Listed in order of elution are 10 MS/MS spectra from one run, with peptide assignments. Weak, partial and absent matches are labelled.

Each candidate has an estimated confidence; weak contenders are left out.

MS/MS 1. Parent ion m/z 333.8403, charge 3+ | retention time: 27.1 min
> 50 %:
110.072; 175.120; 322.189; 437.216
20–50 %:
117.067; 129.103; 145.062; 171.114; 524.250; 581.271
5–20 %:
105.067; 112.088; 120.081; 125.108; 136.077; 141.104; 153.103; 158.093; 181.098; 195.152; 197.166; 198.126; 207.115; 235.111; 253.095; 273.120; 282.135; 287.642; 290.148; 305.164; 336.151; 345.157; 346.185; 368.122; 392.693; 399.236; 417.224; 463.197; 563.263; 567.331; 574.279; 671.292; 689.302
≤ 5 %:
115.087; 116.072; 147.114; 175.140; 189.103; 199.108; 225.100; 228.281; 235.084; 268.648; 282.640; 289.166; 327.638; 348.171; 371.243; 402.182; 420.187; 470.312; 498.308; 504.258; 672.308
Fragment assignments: y1+ +R at 175.120, y2+ +N at 289.166, y5+ +GPM at 574.279, y5++ at 287.642, b3++ +RGG at 136.077, b7++ at 290.148, y1-NH3+ at 158.093, imm. R-NH3 at 112.088
Peptide candidates:
#1 RGGGPGPMNR with an M+1 precursor (strong)

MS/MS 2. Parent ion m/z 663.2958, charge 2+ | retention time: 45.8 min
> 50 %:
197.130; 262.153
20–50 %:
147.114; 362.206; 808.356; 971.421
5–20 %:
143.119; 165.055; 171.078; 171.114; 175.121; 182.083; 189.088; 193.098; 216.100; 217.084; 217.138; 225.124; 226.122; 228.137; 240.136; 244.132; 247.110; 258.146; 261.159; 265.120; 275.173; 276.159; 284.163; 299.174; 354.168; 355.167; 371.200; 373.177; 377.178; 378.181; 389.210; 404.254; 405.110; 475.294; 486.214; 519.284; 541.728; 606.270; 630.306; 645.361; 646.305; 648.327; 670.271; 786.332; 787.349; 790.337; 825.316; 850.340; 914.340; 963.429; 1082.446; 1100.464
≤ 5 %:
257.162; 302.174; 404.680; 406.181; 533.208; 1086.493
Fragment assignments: y1+ +R at 175.121, y6+ at 670.271, y8+ +DE at 914.340, b2+ +GL at 171.114, b3+ +Q at 299.174, a2+ at 143.119
Peptide candidates:
#1 GLQIDEGSGM[Dioxidation]MR (very weak)
#2 GLQIDEGSGMM[Dioxidation]R (very weak)
The fragments leave the site open.

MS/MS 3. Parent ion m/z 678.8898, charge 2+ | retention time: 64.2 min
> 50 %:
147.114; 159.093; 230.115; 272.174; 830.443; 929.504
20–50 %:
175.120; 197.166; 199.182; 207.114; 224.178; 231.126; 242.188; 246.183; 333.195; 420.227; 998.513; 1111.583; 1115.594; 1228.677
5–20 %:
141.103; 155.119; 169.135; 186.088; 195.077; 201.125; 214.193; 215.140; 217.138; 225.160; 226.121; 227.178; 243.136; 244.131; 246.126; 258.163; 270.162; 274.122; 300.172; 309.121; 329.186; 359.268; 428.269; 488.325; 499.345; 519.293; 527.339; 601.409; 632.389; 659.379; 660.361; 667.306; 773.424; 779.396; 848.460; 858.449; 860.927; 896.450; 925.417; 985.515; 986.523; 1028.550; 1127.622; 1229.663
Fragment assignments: y1+ +K at 147.114, y2+ +V at 246.183, y3+ +I at 359.268, y6+ +GQD at 659.379, y7+ +N at 773.424, y8+ +G at 830.443, y9+ +V at 929.504, y10+ +W at 1115.594, y11+ +L at 1228.677, b2+ +KL at 242.188, b3+ +W at 428.269, b4+ +V at 527.339, b9+ at 998.513, b2-H2O+ at 224.178, b2-NH3+ at 225.160, a2+ at 214.193, a4+ at 499.345, internal GQ at 186.088, internal LW at 300.172, imm. W at 159.093
Peptide candidates:
#1 KLWVGNGQDIVK (very strong)

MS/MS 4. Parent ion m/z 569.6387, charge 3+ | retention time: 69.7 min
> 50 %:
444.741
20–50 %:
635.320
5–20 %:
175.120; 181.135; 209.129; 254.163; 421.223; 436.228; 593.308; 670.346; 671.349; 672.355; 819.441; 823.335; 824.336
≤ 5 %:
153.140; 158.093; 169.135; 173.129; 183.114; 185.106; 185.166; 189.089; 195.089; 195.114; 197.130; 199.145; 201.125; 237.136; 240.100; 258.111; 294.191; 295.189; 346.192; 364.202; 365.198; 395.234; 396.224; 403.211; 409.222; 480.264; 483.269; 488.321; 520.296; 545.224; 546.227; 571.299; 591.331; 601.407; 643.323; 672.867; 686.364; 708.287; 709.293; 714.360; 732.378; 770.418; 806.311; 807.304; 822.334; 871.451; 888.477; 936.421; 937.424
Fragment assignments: y1+ +R at 175.120, y3+ +YA at 409.222, y5+ +PE at 635.320, y7+ +PR at 888.477, y7++ at 444.741, y12++ at 672.355, b3+ +[Acetyl]-LAH at 364.202, b4+ +G at 421.223, b5+ +V at 520.296, b6+ +A at 591.331, b8+ +LD at 819.441, y1-NH3+ at 158.093, y7-NH3+ at 871.451, y7-NH3++ at 436.228, y13-NH3++ at 732.378, b2-H2O+ at 209.129, b3-H2O+ at 346.192, b4-H2O+ at 403.211, a2+ at 199.145, internal HG at 195.089, internal PR at 254.163, internal AHGV at 365.198, internal PRPE at 480.264, internal PRPEY at 643.323, internal PRPEYA at 714.360
Peptide candidates:
#1 [Acetyl]-LAHGVALDPRPEYAR (strong)

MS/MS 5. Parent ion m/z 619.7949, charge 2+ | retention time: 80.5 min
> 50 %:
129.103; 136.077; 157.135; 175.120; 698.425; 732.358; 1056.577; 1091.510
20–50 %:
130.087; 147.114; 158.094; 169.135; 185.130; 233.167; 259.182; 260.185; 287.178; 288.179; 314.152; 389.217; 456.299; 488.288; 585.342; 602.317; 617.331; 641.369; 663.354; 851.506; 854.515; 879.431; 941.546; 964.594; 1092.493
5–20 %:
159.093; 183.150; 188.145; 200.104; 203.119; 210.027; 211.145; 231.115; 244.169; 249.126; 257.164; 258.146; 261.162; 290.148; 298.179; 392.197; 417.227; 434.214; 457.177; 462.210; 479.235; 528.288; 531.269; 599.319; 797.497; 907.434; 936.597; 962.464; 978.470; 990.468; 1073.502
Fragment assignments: y1+ +R at 175.120, y2+ +D at 290.148, y3+ +V at 389.217, y4+ +V at 488.288, y5+ +E at 617.331, y6+ +D at 732.358, y7+ +F at 879.431, y8+ +T[Dehydrated] at 962.464, y9+ +E at 1091.510, y1-NH3+ at 158.094, y5-H2O+ at 599.319, y9-H2O+ at 1073.502, a2+ at 249.126
Peptide candidates:
#1 FET[Dehydrated]FDEVVDR (strong)

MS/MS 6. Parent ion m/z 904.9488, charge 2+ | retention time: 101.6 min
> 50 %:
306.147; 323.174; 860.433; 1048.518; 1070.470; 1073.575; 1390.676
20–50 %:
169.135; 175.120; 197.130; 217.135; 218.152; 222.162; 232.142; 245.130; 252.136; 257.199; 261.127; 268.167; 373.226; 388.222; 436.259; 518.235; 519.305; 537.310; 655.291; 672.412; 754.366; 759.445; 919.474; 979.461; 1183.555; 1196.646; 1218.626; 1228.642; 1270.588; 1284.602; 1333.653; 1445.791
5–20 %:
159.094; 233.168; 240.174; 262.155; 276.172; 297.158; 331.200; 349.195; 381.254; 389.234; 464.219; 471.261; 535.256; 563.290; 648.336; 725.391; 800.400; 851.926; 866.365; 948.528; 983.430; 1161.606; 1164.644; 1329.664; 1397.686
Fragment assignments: y1+ +R at 175.120, y2+ +S at 262.155, y6+ at 672.412, y7+ +S at 759.445, y8+ +C[Carbamidomethyl] at 919.474, y9+ +E at 1048.518, y10+ +I at 1161.606, y11+ +G at 1218.626, y12+ +N[Deamidated] at 1333.653, y13+ +G at 1390.676, b3+ +TGF at 306.147, y2-NH3+ at 245.130
Peptide candidates:
#1 TGFIGN[Deamidated]GIEC[Carbamidomethyl]SPLSISR (very strong)

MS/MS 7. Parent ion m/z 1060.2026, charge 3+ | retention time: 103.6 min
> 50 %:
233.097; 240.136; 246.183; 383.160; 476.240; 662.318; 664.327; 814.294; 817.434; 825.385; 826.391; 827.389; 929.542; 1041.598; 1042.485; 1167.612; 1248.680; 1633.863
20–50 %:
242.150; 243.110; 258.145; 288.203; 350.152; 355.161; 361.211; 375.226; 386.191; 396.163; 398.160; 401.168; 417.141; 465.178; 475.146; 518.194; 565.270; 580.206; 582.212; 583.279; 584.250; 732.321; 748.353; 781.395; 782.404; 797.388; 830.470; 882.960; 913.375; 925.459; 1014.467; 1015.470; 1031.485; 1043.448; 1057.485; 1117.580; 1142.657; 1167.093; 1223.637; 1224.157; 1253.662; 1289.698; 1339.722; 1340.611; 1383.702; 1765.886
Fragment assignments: y2+ +IR at 288.203, y7+ at 797.388, y8+ +Q at 925.459, y11+ +PLL at 1248.680, y14+ +PC[Carbamidomethyl]K at 1633.863, y14++ at 817.434, y15++ +M at 882.960, y20++ at 1117.580, y21++ +V at 1167.093, y22++ +L at 1223.637, b4+ at 401.168, b7+ +VTM at 732.321, b4-H2O+ at 383.160, b6-H2O+ at 583.279, b8-H2O+ at 827.389, a3+ at 258.145, internal AGI at 242.150, internal NAG at 243.110, internal PC[Carbamidomethyl]K at 386.191
Peptide candidates:
#1 EVGDVTMLVNNAGIMPC[Carbamidomethyl]KPLLQHGEGEIR with an M+1 precursor (moderate)

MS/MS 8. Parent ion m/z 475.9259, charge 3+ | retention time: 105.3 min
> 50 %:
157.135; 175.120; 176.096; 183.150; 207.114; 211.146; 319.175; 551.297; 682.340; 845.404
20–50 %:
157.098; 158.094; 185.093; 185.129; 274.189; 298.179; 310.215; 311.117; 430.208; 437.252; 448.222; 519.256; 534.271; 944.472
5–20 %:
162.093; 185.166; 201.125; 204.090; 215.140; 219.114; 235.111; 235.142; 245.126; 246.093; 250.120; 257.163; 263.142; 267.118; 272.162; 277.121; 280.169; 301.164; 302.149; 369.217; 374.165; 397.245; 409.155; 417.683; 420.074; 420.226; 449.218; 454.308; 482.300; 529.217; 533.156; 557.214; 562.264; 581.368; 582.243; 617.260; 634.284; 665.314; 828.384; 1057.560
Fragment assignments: y1+ +R at 175.120, y2+ +V at 274.189, y3+ +Y at 437.252, y4+ +N at 551.297, y5+ +M at 682.340, y6+ +Y at 845.404, y7+ +V at 944.472, y8+ +I at 1057.560, b2+ +AL at 185.129, b3+ +S at 272.162, b4+ +P at 369.217, b5+ +I at 482.300, b6+ +V at 581.368, y1-NH3+ at 158.094, y2-NH3+ at 257.163, y3-NH3+ at 420.226, y4-NH3+ at 534.271, y5-NH3+ at 665.314, y6-NH3+ at 828.384, a2+ at 157.135, a5+ at 454.308, internal SP-CO at 157.098, internal PI-CO at 183.150, internal SP at 185.093, internal LS at 201.125, internal PI at 211.146, internal MN at 246.093, internal VY at 263.142, internal LSP-H2O at 280.169, internal LSP at 298.179, internal PIV at 310.215, internal SPIV at 397.245, internal YMN at 409.155
Peptide candidates:
#1 ALSPIVYMNYVR (very strong)

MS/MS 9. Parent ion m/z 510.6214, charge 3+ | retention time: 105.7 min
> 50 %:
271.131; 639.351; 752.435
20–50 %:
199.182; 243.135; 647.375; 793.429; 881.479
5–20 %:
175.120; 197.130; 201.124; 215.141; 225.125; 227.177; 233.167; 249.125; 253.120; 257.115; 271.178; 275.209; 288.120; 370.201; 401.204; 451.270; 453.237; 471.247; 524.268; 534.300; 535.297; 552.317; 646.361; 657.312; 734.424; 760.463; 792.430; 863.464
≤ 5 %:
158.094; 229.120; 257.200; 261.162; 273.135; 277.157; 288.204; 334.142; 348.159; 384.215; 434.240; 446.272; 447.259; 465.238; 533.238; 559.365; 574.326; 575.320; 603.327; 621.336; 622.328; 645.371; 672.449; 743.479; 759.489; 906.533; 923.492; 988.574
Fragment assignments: y2+ +KK at 275.209, y4+ +GD at 447.259, y6+ +LS at 647.375, y7+ +I at 760.463, y9+ +DI at 988.574, b2+ +[Acetyl]-VD at 257.115, b3+ +I at 370.201, b4+ +T at 471.247, b6+ +AD at 657.312, y2-H2O+ at 257.200, b4-H2O+ at 453.237, a2+ at 229.120
Peptide candidates:
#1 [Acetyl]-VDITADIILSGDKK (weak)

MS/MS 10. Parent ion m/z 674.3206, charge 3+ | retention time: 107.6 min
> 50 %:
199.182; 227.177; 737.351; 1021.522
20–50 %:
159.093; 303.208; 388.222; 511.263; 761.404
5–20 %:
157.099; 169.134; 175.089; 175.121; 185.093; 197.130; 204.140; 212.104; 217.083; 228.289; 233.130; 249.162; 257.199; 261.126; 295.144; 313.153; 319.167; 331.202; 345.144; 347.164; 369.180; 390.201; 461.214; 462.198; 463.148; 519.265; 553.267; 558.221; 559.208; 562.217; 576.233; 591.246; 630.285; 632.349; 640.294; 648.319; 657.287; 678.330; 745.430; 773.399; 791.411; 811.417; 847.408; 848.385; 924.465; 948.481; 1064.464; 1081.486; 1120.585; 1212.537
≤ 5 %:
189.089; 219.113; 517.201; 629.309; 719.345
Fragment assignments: y3+ +NEK at 390.201, y4+ +Y at 553.267, y5+ +S at 640.294, y6+ +P at 737.351, y6++ at 369.180, y9+ +SEQ at 1081.486, y10+ +M at 1212.537, y6-H2O+ at 719.345, y7-H2O+ at 847.408, y7-NH3+ at 848.385, y9-NH3+ at 1064.464, b3-H2O+ at 212.104, b4-H2O+ at 313.153, b7-H2O+ at 678.330, b8-H2O+ at 791.411
Peptide candidates:
#1 GATTFFALMSEQPSYNEK (strong)

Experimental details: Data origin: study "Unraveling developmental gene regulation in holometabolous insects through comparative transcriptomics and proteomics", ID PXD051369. organism=Bombyx mori. Cleavage enzyme: trypsin. Spectra were acquired by HCD fragmentation; the instrument was Orbitrap Exploris 480.